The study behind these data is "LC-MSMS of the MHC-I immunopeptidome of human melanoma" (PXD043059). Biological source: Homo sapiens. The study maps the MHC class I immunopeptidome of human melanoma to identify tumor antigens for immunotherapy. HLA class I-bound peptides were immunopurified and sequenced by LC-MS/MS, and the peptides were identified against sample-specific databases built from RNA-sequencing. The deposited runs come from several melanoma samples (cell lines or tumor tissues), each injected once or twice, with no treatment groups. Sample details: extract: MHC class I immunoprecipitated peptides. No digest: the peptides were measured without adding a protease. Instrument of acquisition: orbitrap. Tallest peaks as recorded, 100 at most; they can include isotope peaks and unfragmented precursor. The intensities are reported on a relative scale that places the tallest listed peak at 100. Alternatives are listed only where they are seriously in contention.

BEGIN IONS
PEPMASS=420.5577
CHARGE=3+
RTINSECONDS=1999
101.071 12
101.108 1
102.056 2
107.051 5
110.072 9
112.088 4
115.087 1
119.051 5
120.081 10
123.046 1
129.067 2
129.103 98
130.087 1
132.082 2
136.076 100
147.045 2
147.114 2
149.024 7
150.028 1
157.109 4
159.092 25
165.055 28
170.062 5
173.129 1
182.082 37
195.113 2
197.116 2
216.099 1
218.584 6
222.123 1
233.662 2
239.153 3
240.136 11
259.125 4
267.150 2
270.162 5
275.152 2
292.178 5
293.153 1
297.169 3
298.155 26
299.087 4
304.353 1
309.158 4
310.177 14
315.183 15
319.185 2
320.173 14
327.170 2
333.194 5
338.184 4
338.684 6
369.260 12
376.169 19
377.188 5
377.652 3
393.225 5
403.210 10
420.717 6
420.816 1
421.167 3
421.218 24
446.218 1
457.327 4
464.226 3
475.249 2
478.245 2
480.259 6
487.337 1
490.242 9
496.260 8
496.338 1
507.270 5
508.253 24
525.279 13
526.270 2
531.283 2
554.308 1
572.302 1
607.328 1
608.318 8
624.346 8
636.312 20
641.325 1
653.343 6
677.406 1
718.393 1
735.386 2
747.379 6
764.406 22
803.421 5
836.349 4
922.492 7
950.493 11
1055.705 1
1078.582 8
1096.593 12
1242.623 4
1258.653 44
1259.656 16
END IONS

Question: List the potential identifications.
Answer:
  RYTSQKWKY	confident, 99%

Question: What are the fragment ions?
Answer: 136.076 Imm-Y, 182.082 y1, 159.092 Imm-W, 508.253 b4, 764.406 b6, 636.312 b5, 1259.656 precursor, 315.183 KW internal, 310.177 y2, 320.173 b2, 101.071 Imm-Q, 950.493 b7, 403.210 b3-H2O, 490.242 b4-H2O, 1078.582 b8, 608.318 a5, 624.346 y4, 496.260 y3, 922.492 a7, 480.259 a4, 747.379 b6-NH3, 393.225 a3, 292.178 a2, 112.088 Imm-R-NH3, 478.245 y3-H2O, 531.283 b8-NH3^2+, 735.386 y5-NH3, 101.108 Imm-K, 216.099 SQ internal, 293.153 y2-NH3, 607.328 y4-NH3

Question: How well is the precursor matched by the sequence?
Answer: From the calculated m/z, 420.5559, an error of +4.3 ppm follows.